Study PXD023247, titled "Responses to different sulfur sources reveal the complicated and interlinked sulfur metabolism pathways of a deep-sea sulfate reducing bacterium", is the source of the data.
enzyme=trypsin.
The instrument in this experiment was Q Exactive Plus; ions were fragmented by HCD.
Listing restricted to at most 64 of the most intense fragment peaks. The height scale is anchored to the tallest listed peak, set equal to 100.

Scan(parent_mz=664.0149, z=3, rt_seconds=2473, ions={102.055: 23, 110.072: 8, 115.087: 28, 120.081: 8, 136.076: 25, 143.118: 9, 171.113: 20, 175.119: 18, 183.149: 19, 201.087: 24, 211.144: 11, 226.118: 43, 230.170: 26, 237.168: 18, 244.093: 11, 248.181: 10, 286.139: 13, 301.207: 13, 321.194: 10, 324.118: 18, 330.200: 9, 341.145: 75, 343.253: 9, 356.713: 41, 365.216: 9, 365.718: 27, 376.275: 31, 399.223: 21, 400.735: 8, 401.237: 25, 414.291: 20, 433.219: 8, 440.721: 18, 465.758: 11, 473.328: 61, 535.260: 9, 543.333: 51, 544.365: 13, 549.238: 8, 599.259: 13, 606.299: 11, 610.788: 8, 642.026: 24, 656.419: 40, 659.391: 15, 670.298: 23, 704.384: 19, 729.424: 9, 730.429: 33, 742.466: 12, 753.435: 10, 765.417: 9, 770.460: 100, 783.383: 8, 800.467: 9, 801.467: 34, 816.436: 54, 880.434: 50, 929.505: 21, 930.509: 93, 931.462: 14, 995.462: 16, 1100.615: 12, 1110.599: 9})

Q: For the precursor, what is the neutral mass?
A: Mass (neutral) 1989.023 Da, computed as (m/z − 1.00728) × 3.

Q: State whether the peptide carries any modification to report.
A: Yes. Mods: a TMT 6/10/11-plex tag on the N-terminus and oxidation on M13.

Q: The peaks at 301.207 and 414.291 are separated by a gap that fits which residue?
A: Gap of 113.084 observed, consistent with residue mass 113.084 for leucine or isoleucine (L/I).

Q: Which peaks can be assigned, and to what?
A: 102.06 Imm-E, 136.08 Imm-Y, 175.12 y1, 230.17 intact tag, 301.21 b1, 341.15 int(PQD), 414.29 b2, 440.72 y7(2+), 535.26 y4-CH4SO, 543.33 b3, 599.26 y4, 606.30 y5-CH4SO, 610.79 y10(2+), 656.42 b4, 670.30 y5, 742.47 a5, 753.44 b5-NH3, 770.46 b5, 783.38 y6, 816.44 y7-CH4SO, 880.43 y7, 931.46 y8-CH4SO, 995.46 y8, 1110.60 b8

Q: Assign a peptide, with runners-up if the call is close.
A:
  (+229.16)-AIELNPQDPLAYM(+15.99)NR | almost certain

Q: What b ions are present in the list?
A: b1, b2, b3, b4, b5 and b8.

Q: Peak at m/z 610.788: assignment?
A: The signal at m/z 610.788 is annotated y10(2+): the last 10 residues (PQDPLAYMNR), charge 2+.

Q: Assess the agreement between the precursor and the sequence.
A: The theoretical value, m/z 664.0137, yields a relative error of +1.8 ppm.